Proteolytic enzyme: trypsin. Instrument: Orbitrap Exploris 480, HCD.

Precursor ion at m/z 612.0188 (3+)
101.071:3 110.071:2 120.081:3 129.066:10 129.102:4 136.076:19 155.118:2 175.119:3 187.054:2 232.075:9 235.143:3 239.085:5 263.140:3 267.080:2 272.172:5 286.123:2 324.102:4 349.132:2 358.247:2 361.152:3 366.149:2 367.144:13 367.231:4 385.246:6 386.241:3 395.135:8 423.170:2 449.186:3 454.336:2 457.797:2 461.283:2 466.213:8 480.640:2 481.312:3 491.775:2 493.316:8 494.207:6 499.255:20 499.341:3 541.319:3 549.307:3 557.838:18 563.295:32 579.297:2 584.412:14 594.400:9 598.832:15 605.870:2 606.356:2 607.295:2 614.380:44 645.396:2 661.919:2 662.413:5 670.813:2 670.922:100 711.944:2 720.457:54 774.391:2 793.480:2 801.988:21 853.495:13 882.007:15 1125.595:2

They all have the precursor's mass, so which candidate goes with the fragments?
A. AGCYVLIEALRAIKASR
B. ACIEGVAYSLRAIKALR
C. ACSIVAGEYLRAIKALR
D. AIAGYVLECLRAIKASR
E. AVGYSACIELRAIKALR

Final answer: A, AGCYVLIEALRAIKASR.

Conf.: 99%
Peak identities: [(670.922, "y12++"), (720.457, "y13++"), (614.380, "y11++"), (801.988, "y14++"), (136.076, "immonium Y"), (557.838, "y10++"), (882.007, "y16++"), (853.495, "y15++"), (367.144, "a4+"), (129.066, "b2+"), (232.075, "b3+"), (466.213, "a5+"), (493.316, "y9++"), (395.135, "b4+"), (494.207, "b5+"), (239.085, "int(CY-CO)"), (662.413, "y12-NH3++"), (324.102, "int(GCY)"), (175.119, "y1+"), (101.071, "a2+"), (235.143, "int(YV-CO)"), (263.140, "int(YV)"), (366.149, "int(CYV)"), (423.170, "int(GCYV)"), (267.080, "int(CY)"), (457.797, "y8++"), (607.295, "b6+"), (605.870, "y11-NH3++"), (461.283, "y4+"), (711.944, "y13-NH3++"), (793.480, "y14-NH3++"), (579.297, "a6+"), (661.919, "y12-H2O++")]